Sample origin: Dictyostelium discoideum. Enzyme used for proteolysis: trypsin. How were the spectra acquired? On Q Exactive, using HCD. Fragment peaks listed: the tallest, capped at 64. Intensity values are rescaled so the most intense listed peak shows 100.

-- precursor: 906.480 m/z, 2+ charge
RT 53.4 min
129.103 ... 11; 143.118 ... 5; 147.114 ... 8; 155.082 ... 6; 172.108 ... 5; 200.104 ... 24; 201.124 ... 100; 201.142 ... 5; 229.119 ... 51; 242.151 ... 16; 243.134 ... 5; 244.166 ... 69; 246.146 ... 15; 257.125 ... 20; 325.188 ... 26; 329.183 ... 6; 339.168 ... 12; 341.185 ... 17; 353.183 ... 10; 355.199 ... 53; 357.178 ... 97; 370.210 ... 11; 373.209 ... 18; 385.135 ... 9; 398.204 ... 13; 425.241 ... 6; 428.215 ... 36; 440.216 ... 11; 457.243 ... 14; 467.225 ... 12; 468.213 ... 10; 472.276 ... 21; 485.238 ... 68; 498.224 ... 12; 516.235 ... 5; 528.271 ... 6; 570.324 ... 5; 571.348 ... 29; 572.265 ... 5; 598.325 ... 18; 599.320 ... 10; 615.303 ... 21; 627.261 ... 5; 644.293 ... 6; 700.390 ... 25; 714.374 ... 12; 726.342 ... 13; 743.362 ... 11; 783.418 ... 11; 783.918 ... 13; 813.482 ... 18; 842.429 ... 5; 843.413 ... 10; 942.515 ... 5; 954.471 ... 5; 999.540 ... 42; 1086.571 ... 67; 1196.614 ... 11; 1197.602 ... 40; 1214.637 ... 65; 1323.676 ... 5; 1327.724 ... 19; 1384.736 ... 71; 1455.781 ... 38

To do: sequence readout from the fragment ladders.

The neutral mass is 1810.945 Da for the 2+ precursor at m/z 906.480.

The y series goes from the C-terminus, and its starting value is water plus a proton (19.018):
y1 147.114: +128.096 = K
y2 244.166: +97.052 = P
y3 373.209: +129.043 = E
y4 472.276: +99.067 = V
y5 571.348: +99.072 = V
y6 700.390: +129.042 = E
y7 813.482: +113.092 = L/I
y8 942.515: +129.033 = E
y9 999.540: +57.025 = G
y10 1086.571: +87.031 = S
y11 1214.637: +128.066 = Q
y12 1327.724: +113.087 = L/I
y13 1384.736: +57.012 = G
y14 1455.781: +71.045 = A
Whole peptide (MH+) minus the last y ion: 356.17 = an open gap

The b ions, taken from the N-terminus, build up from a proton (1.007):
b2 229.119: +228.112 = a mass that would fit D + L/I, or E + V, or M + P
b3 357.178: +128.059 = Q
b4 428.215: +71.037 = A
b5 485.238: +57.023 = G
b6 598.325: +113.087 = L/I

That gives {228.112}QAGLQSGELEVVEPK; these steps do not settle the rest. I and L are not distinguished.

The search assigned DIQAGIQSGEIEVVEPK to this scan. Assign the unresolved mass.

DI weighs 228.111, for the gap of 228.112.
Peptide mass: 1810.931 Da (calculated).

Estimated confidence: 0.99
Annotation:
- 129.103: y1-H2O
- 147.114: y1
- 172.108: int QA-CO
- 200.104: int QA
- 201.124: a2
- 229.119: b2
- 242.151: int IQ
- 243.134: int EI
- 244.166: y2
- 257.125: int QAG
- 329.183: a3
- 339.168: b3-H2O
- 355.199: y3-H2O
- 357.178: b3
- 370.210: int IQAG
- 373.209: y3
- 425.241: int VVEP
- 428.215: b4
- 457.243: a5
- 467.225: b5-H2O
- 468.213: b5-NH3
- 472.276: y4
- 485.238: b5
- 570.324: a6
- 571.348: y5
- 598.325: b6
- 700.390: y6
- 783.418: y15-H2O 2+
- 783.918: y15-H2O 2+ isotope
- 813.482: y7
- 942.515: y8
- 999.540: y9
- 1086.571: y10
- 1196.614: y11-H2O
- 1197.602: y11-NH3
- 1214.637: y11
- 1327.724: y12
- 1384.736: y13
- 1455.781: y14